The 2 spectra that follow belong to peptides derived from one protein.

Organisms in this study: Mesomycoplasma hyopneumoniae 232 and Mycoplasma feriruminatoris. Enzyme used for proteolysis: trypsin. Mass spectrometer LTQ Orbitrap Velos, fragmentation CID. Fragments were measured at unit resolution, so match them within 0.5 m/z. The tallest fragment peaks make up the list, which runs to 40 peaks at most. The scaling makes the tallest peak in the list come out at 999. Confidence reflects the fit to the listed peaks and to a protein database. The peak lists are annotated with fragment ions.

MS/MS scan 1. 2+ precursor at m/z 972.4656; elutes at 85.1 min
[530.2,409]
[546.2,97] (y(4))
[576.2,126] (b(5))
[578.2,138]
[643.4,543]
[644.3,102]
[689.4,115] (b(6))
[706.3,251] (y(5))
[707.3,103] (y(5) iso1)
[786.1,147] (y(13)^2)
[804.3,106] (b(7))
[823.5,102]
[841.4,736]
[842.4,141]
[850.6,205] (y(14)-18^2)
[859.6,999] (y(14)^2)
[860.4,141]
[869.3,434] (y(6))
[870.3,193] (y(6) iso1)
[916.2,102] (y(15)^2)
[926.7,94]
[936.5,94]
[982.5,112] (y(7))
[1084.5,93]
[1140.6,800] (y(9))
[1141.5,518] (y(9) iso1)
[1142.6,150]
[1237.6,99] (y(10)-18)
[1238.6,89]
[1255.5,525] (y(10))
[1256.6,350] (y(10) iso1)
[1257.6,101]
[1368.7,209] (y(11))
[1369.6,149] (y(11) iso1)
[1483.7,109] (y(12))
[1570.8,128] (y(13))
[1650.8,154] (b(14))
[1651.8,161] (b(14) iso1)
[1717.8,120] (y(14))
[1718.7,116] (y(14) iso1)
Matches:
1. IIFSDIDGTLYC[Carbamidomethyl]HDFK, confident

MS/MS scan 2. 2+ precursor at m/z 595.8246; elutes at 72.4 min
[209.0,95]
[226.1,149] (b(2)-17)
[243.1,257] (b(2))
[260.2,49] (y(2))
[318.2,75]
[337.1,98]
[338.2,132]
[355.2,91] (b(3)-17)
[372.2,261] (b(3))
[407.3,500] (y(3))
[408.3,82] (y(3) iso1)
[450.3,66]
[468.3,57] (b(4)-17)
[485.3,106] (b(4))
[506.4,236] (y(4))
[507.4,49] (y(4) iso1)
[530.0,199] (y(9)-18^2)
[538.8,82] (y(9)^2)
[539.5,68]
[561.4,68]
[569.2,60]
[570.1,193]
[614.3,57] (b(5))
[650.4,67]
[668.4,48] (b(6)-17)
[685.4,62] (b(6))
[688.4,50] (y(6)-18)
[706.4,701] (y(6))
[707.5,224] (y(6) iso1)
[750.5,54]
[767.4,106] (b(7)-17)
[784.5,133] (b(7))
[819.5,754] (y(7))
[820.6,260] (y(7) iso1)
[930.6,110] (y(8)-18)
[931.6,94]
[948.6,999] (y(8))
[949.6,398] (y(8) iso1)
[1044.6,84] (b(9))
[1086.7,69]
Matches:
1. NQELEAVFIK, confident

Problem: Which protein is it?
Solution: Cof-type HAD-IIB family hydrolase (mhp483, Q600H2, Mesomycoplasma hyopneumoniae).

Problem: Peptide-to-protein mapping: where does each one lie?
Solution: IIFSDIDGTLYCHDFK (5-20), NQELEAVFIK (168-177).

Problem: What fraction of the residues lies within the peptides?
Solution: The protein has 267 residues and they cover 26 of them (10%).